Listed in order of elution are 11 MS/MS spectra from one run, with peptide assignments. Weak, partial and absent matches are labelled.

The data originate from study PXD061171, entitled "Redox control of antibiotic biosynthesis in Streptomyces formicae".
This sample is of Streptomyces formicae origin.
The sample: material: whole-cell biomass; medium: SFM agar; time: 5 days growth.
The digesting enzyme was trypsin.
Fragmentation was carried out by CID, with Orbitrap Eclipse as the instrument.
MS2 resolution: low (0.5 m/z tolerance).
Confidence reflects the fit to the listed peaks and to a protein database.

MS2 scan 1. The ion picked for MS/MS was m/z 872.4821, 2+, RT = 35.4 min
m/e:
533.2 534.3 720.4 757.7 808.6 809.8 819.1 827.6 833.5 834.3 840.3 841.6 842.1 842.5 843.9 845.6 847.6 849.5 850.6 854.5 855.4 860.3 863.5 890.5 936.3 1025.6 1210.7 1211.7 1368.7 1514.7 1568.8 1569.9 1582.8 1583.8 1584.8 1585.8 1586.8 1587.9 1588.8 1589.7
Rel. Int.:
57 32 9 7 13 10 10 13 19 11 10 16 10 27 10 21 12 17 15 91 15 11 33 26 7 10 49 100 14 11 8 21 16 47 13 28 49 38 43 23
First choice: (+304.21)-AK(+304.21)SEADASAER via the M+1 peak (prob. 0.75)
Fragment assignments: 533.2 y5, 720.4 b9(2+), 808.6 b2, 1210.7 b6, 1368.7 b8, 1568.8 b10

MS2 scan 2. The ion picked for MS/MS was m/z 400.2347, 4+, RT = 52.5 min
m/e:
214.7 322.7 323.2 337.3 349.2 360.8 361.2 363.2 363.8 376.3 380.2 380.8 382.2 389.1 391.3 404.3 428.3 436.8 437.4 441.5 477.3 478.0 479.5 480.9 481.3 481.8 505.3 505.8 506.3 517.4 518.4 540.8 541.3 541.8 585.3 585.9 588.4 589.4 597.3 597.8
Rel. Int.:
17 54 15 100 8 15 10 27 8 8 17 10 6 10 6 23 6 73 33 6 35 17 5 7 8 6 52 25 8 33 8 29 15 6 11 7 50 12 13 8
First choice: (+304.21)-VLAHIDTDRPR via the M+1 peak (prob. 0.99)
Mods: a TMTpro tag on the N-terminus
Molecular formula: C63[13C]7H118N20[15N]2O20
Intensity explained: 71%
Bonds covered: 7 of 10
Species: Streptomyces formicae
Fragment assignments: 214.7 y3(2+), 322.7 y5(2+), 337.3 y8(3+), 363.2 b4(2+), 376.3 a1, 380.2 y6(2+), 404.3 b1, 428.3 y3, 436.8 y7(2+), 477.3 b6(2+), 505.3 y8(2+), 517.4 b2, 518.4 b2 iso1, 540.8 y9(2+), 585.3 b8(2+), 588.4 b3, 589.4 b3 iso1, 597.3 y10(2+)

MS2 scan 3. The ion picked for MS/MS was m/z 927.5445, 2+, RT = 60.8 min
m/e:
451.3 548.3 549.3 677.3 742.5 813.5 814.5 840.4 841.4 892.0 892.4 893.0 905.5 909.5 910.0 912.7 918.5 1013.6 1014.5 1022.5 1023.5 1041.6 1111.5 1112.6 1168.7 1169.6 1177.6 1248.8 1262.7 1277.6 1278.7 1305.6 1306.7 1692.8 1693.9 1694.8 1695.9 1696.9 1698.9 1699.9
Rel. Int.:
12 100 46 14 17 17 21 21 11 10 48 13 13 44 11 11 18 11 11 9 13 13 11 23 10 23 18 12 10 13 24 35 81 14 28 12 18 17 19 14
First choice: (+304.21)-STLAYSIAGHPK(+304.21) via the M+1 peak (prob. 0.50); (+304.21)-STLAYSLAGHPK(+304.21) via the M+1 peak (prob. 0.50)
Fragment assignments (best match): 451.3 y1, 548.3 y2, 549.3 y2 iso1, 677.3 b4, 742.5 y4, 813.5 y5, 840.4 b5, 841.4 b5 iso1, 909.5 b6-H2O or y6-NH3, 1013.6 y7, 1022.5 b7-H2O, 1111.5 b8, 1168.7 b9, 1305.6 b10

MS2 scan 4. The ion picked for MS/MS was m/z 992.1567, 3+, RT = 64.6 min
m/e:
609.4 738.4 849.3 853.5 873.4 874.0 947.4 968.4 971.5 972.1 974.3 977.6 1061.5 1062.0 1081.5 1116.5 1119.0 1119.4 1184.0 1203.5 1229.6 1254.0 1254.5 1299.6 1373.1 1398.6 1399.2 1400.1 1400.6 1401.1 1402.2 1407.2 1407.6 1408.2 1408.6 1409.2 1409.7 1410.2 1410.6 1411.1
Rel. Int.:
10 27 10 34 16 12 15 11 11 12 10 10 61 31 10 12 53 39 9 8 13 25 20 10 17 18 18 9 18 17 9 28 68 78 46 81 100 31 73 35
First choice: none found

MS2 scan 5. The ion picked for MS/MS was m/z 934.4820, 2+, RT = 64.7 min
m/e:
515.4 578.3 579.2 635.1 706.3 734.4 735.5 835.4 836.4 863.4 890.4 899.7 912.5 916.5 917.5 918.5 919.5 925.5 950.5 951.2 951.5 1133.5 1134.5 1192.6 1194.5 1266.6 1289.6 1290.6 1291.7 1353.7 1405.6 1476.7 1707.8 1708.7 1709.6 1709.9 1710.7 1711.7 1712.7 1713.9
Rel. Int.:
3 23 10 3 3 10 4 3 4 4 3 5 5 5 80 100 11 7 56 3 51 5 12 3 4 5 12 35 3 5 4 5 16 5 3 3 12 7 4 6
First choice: (+304.21)-SADGVTDPFASPATAR via the M+1 peak (prob. 0.90)
Mods: a TMTpro tag on the N-terminus
Molecular formula: C74[13C]7H128N20[15N]2O28
Intensity explained: 39%
Bonds covered: 6 of 15
Species: Streptomyces formicae
Fragment assignments: 515.4 y5, 578.3 b3, 579.2 b3 iso1, 706.3 a5, 734.4 b5, 735.5 b5 iso1, 835.4 b6, 917.5 y9, 950.5 b7, 1133.5 y11, 1194.5 b9, 1289.6 y13

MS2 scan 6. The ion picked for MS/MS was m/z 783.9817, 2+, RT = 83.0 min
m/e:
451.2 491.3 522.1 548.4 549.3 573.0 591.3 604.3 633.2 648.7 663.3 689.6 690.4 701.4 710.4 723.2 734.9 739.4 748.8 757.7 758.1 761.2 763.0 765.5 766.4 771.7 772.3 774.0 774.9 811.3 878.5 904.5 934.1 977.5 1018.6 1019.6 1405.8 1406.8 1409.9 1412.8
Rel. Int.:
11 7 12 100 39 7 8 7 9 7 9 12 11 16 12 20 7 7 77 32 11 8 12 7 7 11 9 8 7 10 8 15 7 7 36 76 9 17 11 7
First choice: (+304.21)-WVVLTDPK(+304.21) via the M+1 peak (prob. 0.98)
Mods: a TMTpro tag on the N-terminus and a TMTpro tag on K8
Molecular formula: C62[13C]14H122N12[15N]4O18
Intensity explained: 31%
Bonds covered: 5 of 7
Species: Streptomyces formicae
Fragment assignments: 451.2 y1, 491.3 b1, 548.4 y2, 549.3 y2 iso1, 663.3 y3, 689.6 b3, 1018.6 b6

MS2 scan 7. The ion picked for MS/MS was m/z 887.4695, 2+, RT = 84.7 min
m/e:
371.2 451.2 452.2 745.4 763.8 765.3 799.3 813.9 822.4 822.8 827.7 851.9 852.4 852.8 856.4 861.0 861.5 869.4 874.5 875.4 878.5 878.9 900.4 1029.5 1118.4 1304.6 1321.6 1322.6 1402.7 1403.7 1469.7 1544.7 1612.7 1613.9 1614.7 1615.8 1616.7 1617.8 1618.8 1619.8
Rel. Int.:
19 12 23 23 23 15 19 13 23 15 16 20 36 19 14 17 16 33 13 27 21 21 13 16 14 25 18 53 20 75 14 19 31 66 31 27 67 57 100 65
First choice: (+304.21)-FGFN(+0.98)EEQFVPVR (prob. 0.55)
Fragment assignments: 371.2 y3, 452.2 b1, 745.4 y6, 856.4 y7-H2O, 874.5 y7, 878.5 prec-H2O(2+), 900.4 b5, 1029.5 b6, 1118.4 y9, 1304.6 b8, 1322.6 y11, 1403.7 b9

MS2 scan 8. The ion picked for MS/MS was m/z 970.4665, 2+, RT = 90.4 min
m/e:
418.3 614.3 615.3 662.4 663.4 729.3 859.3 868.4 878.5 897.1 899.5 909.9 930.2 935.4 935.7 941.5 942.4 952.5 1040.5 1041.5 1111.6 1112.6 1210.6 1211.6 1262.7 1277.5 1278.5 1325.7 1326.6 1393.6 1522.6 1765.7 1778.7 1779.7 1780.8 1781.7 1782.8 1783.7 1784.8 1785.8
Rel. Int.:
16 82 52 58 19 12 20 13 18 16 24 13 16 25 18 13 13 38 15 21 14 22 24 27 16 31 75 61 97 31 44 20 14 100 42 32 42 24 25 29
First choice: (+304.21)-LEDC(+57.02)FAAVDYFER via the M+1 peak (prob. 0.99)
Mods: a TMTpro tag on the N-terminus and carbamidomethylation on C4
Molecular formula: C81[13C]7H128N18[15N]2O27S
Intensity explained: 29%
Bonds covered: 6 of 12
Species: Streptomyces formicae
Fragment assignments: 418.3 b1, 614.3 y4, 662.4 b3, 663.4 b3 iso1, 729.3 y5, 899.5 y7, 941.5 a5, 1040.5 b6, 1111.6 b7, 1210.6 b8, 1277.5 y10, 1325.7 b9

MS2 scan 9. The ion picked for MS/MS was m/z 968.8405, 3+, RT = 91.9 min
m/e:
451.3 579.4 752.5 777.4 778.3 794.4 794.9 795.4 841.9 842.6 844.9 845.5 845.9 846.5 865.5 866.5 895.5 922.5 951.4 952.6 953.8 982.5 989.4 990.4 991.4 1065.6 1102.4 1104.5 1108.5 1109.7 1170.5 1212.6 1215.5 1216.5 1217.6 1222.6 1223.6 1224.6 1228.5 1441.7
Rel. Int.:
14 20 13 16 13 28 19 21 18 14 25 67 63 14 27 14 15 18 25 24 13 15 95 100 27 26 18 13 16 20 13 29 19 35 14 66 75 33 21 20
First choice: (+304.21)-FATGAIGWNPGVNVLLPDGYHTSGR via the M+1 peak (prob. 0.80)
Fragment assignments: 752.5 b5, 777.4 y7, 794.4 y23(3+), 841.9 y16(2+), 845.5 b14(2+), 865.5 b6, 866.5 b6 iso1, 922.5 b7, 982.5 y18-H2O(2+), 989.4 y9, 1102.4 y10, 1108.5 b8, 1215.5 y11, 1222.6 b9

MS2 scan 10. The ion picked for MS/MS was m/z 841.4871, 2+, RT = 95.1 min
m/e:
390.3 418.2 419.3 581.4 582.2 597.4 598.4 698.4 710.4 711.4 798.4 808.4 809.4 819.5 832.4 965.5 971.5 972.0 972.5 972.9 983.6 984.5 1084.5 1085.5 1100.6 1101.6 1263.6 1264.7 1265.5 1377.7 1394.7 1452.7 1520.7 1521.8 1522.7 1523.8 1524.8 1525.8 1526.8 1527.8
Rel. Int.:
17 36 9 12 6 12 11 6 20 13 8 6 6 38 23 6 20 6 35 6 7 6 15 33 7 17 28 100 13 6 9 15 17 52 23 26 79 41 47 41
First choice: (+304.21)-IYESWTPLVLR via the M+1 peak (prob. 0.99)
Mods: a TMTpro tag on the N-terminus
Molecular formula: C74[13C]7H126N16[15N]2O20
Intensity explained: 23%
Bonds covered: 5 of 10
Species: Streptomyces formicae
Fragment assignments: 390.3 a1, 418.2 b1, 419.3 b1 iso1, 581.4 b2, 582.2 b2 iso1, 597.4 y5, 698.4 y6, 710.4 b3, 965.5 b5-H2O, 971.5 y8, 983.6 b5, 1084.5 b6, 1100.6 y9, 1263.6 y10

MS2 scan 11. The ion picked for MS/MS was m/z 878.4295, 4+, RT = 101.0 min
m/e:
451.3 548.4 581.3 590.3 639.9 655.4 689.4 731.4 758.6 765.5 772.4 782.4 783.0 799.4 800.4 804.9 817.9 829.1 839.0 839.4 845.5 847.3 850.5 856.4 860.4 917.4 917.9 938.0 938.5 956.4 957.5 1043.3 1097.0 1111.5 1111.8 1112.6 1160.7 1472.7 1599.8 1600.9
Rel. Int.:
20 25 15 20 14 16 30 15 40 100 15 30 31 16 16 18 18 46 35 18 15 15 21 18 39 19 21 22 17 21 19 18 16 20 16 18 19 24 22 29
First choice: (+304.21)-LAELDGVEFVDALGDDEVDGTDEVAEVVER via the M+1 peak (prob. 0.60)
Fragment assignments: 590.3 a3, 639.9 b9(2+), 731.4 b4, 782.4 b12(2+), 839.0 b13(2+), 917.4 y17(2+), 1097.0 b18(2+)